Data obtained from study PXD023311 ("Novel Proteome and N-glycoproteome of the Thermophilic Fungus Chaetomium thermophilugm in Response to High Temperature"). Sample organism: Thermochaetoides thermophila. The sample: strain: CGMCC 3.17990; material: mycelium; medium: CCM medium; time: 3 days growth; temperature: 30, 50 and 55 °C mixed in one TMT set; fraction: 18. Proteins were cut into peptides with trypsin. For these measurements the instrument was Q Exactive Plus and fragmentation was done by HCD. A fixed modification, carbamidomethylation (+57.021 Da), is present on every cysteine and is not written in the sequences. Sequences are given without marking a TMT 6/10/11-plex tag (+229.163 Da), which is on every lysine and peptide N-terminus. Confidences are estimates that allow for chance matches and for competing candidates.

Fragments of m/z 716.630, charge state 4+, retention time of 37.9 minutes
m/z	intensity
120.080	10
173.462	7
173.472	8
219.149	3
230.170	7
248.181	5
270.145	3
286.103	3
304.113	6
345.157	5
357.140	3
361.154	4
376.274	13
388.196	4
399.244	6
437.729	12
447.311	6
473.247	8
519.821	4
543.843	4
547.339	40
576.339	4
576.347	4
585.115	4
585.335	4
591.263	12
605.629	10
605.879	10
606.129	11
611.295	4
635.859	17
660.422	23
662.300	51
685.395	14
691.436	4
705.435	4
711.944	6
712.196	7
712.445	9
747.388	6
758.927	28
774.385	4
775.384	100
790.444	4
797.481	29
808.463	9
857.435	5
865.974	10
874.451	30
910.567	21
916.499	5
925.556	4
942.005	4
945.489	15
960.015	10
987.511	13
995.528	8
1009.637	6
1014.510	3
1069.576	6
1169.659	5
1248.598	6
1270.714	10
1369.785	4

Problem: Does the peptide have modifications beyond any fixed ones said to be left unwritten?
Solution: No, there is none to report.

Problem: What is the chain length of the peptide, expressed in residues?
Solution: 22 residues.

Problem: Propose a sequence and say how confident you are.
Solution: DMDALVASTDVFVTCVLHIGNK
Probability: 0.99

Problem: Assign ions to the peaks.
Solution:
376.274	y1
547.339	y3
660.422	y4
797.481	y5
399.244	y5^2+
910.567	y6
1009.637	y7
1169.659	y8
585.335	y8^2+
1270.714	y9
635.859	y9^2+
1369.785	y10
685.395	y10^2+
758.927	y11^2+
808.463	y12^2+
865.974	y13^2+
916.499	y14^2+
960.015	y15^2+
995.528	y16^2+
591.263	b3
662.300	b4
775.384	b5
874.451	b6
945.489	b7
1248.598	b10
1014.510	b8-H2O
747.388	a5
286.103	int(STD-H2O)
304.113	int(STD)
361.154	int(VTC)
120.080	F immonium
230.170	cleaved tag

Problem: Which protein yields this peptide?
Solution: Putative cap-binding protein (CTHT_0061970, G0SE05, Chaetomium thermophilum), residues 580 to 601.